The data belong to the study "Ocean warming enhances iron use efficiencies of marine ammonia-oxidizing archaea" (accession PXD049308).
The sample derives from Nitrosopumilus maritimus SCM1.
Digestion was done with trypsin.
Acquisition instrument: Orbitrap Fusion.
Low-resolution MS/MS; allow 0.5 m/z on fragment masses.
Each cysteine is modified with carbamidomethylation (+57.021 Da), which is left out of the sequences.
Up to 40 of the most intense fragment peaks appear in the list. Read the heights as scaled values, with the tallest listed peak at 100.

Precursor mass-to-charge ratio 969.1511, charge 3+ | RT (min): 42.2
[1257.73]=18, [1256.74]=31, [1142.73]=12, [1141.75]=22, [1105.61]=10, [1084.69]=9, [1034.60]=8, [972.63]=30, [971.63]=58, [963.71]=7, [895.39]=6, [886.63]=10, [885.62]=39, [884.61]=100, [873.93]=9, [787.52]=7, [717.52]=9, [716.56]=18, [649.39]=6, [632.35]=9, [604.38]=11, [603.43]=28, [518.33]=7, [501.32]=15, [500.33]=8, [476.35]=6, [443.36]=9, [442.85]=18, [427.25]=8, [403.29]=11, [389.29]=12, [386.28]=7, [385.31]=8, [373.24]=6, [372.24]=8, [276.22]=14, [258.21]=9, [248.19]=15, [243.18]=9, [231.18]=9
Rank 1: QFLEMMDKPDVDSIDGLSPAISIQQK
Match confidence: 99%
Lower-ranked matches: none found
Chemical formula: C126H205N31O43S2
Theoretical neutral mass: 2904.4249 Da
Cleavages seen: 14 of 25
Protein: UvrABC system protein A (uvrA, A9A4M2)
Position in protein: 65-90
Precursor neutral mass: 2904.431 Da
Residues the ladder does not order: Q1-F2, M6-D7, K8-I14, S22-I23, Q24-K26
Assignments:
mz,ion
403.29,y3 +QQK
603.43,y5 +SI
716.56,y6 +I
787.52,y7 +A
884.61,y8 +P
442.85,y8 2+
971.63,y9 +S
1084.69,y10 +L
1141.75,y11 +G
1256.74,y12 +D
276.22,b2 +QF
389.29,b3 +L
518.33,b4 +E
649.39,b5 +M
895.39,b7 +MD
385.31,y3-H2O
372.24,b3-NH3
500.33,b4-H2O
501.32,b4-NH3
632.35,b5-NH3
873.93,b15-H2O 2+
248.19,a2
258.21,b2-H2O or y2-NH3
604.38,y5 iso1
717.52,y6 iso1
885.62,y8 iso1
972.63,y9 iso1
1142.73,y11 iso1
1257.73,y12 iso1